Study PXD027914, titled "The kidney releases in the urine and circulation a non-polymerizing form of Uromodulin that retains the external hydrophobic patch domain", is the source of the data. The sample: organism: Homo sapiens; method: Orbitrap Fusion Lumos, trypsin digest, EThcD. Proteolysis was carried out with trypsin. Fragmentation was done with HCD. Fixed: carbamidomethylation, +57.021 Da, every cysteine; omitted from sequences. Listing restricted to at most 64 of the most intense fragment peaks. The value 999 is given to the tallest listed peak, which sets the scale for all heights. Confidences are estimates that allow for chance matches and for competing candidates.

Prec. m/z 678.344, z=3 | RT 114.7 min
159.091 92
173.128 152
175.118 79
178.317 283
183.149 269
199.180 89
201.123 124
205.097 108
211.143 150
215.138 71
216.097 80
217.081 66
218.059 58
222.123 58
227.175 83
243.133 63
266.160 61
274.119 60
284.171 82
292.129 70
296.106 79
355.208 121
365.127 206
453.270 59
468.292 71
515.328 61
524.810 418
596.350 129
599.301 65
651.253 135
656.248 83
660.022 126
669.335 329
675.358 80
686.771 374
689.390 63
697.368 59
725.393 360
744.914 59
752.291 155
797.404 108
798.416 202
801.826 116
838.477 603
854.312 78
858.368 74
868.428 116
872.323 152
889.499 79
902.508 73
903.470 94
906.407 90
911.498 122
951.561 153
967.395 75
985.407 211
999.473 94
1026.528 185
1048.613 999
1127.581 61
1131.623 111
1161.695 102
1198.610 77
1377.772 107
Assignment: FGCYQSELPILEQIAHK (0.50); else FGCYQSELPLLEQIAHK (0.50)
Assigned peaks (top candidate): 183.149 internal LP-CO | 199.180 internal IL-CO | 205.097 b2+ | 211.143 internal LP | 215.138 internal EL-CO | 216.097 internal QS | 217.081 internal SE | 218.059 internal GC | 227.175 internal IL | 243.133 internal EL | 266.160 y2-H2O+ | 284.171 y2+ | 292.129 internal YQ | 355.208 y3+ | 365.127 b3+ | 453.270 internal ELPI | 468.292 y4+ | 524.810 y9++ | 596.350 y5+ | 656.248 b5+ | 689.390 y12++ | 725.393 y6+ | 838.477 y7+ | 854.312 b7-H2O+ | 872.323 b7+ | 951.561 y8+ | 967.395 b8-H2O+ | 985.407 b8+ | 1048.613 y9+ | 1161.695 y10+ | 1377.772 y12+